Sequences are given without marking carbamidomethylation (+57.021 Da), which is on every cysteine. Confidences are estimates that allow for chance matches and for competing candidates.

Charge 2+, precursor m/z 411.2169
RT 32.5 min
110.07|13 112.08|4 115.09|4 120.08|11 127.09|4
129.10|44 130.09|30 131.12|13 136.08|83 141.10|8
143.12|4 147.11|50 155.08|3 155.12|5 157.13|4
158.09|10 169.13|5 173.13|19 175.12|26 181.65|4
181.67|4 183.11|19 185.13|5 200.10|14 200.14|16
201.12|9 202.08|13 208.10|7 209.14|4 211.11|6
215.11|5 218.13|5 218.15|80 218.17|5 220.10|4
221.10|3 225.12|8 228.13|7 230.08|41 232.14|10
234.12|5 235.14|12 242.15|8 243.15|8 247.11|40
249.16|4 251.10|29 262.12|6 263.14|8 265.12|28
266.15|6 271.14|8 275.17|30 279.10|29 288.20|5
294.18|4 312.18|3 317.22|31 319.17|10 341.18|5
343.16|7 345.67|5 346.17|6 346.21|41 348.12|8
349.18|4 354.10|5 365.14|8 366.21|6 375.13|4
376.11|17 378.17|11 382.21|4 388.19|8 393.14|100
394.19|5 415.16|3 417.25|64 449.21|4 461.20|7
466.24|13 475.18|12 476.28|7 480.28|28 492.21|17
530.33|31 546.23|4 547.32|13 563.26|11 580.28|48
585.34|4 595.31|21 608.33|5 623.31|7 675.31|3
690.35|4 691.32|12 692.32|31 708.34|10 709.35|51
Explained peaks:
175.12,y_1 +R
232.14,y_2 +G
319.17,y_3 +S
466.24,y_4 +F
580.28,y_5 +N
708.34,y_6 +Q
242.15,b_2 +LQ
158.09,y_1-17
215.11,y_2-17
449.21,y_4-17
563.26,y_5-17
691.32,y_6-17
345.67,y_6-18(2+)
225.12,b_2-17
120.08,immonium F
Candidates, best first:
- LQNFSGR, probability 90%
Elemental formula: C35H56N12O11; Precursor error: +0.1 ppm; Share of listed intensity explained: 12%; Cleavages seen: 6 of 6; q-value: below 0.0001; From protein: Secreted protein (Rv3491, I6XHD1); Location: 98-104; Precursor neutral mass: 820.419 Da; Order not shown by the fragments: none
Apparently also in the isolation window: EYLAAGAK (2+), giving y_1 147.11, y_2 218.15, y_3 275.17, y_4 346.21, y_5 417.25, y_6 530.33

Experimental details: The sample was prepared from Mycobacterium tuberculosis H37Rv. Digested with trypsin. Instrument | Orbitrap Eclipse.